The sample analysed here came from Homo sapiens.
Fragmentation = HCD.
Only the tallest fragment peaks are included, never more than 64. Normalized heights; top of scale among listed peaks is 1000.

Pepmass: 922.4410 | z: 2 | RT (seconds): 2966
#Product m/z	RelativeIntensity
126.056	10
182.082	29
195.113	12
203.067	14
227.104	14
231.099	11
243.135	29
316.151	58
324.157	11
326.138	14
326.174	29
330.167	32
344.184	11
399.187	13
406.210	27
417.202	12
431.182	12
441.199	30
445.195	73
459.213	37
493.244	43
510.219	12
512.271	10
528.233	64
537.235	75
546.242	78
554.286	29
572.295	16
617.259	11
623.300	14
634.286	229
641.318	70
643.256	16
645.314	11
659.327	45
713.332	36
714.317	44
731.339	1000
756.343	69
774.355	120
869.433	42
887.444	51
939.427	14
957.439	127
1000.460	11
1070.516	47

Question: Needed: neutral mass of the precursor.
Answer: Mass (neutral) 1842.867 Da, computed as (m/z − 1.00728) × 2.

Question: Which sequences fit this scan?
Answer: {"SDIETLDIPEPPPNSGY": "99%"}

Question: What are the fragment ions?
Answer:
| m/z | ion |
|---|---|
| 182.08 | y1 |
| 195.11 | internal-PP |
| 203.07 | b2 |
| 227.10 | internal-PE |
| 231.10 | internal-ET |
| 243.14 | internal-IE |
| 316.15 | b3 |
| 324.16 | internal-PEP |
| 326.14 | y3 |
| 326.17 | internal-DIP |
| 330.17 | internal-TLD |
| 344.18 | internal-IET |
| 406.21 | internal-PPPN |
| 417.20 | a4 |
| 445.20 | b4 |
| 459.21 | internal-DIET |
| 493.24 | internal-PPPNS |
| 528.23 | b5-H2O |
| 537.24 | y5 |
| 546.24 | b5 |
| 617.26 | y6-NH3 |
| 634.29 | y6 |
| 641.32 | b6-H2O |
| 659.33 | b6 |
| 713.33 | y7-H2O |
| 714.32 | y7-NH3 |
| 731.34 | y7 |
| 756.34 | b7-H2O |
| 774.36 | b7 |
| 869.43 | b8-H2O |
| 887.44 | b8 |
| 939.43 | y9-H2O |
| 957.44 | y9 |
| 1070.52 | y10 |

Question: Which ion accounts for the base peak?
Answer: For m/z 731.339, the assignment is y7: the last 7 residues (PPPNSGY), charge 1+.

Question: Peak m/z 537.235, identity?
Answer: Ion y5 is the peak at m/z 537.235: the last 5 residues (PNSGY), charge 1+.

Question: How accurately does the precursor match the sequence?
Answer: Calculated m/z 922.4334 implies an error of +8.2 ppm.